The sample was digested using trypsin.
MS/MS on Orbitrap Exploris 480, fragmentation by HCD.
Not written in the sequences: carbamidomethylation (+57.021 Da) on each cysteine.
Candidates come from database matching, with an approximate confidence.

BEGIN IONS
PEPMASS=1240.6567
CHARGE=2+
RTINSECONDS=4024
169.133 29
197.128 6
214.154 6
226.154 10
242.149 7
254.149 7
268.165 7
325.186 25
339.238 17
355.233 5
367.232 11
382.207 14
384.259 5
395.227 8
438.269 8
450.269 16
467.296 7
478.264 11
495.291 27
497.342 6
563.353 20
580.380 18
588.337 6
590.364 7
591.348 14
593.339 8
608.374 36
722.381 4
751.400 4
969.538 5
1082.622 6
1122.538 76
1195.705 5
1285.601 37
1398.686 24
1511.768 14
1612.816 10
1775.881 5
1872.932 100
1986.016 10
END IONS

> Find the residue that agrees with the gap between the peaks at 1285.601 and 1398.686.
Taking the difference yields 113.085, in agreement with leucine or isoleucine (L/I), residue mass 113.084.

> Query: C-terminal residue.
The residue is arginine (R).

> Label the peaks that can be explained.
593.339,y5
722.381,y6 +E
1122.538,y10
1285.601,y11 +Y
1398.686,y12 +L
1511.768,y13 +L
1612.816,y14 +T
1775.881,y15 +Y
1872.932,y16 +P
1986.016,y17 +L
268.165,b3 +LGP
367.232,b4 +V
495.291,b5 +Q
608.374,b6 +L
969.538,b9 +PYT
1082.622,b10 +L
1195.705,b11 +L
478.264,b5-NH3
590.364,b6-H2O
591.348,b6-NH3
339.238,a4
467.296,a5
580.380,a6
169.133,int(PV-CO)
197.128,int(PV)
214.154,int(QL-CO)
242.149,int(QL)
254.149,int(GPV)
325.186,int(PVQ)
382.207,int(GPVQ)
438.269,int(PVQL)
588.337,int(PYTLL)
751.400,int(PYTLLY)

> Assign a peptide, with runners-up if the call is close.
LGPVQLPYTLLYPSSEEGLTFR, 99%

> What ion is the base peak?
Ion: y16. m/z: 1872.932. Corresponds to the last 16 residues (PYTLLYPSSEEGLTFR), charge 1+.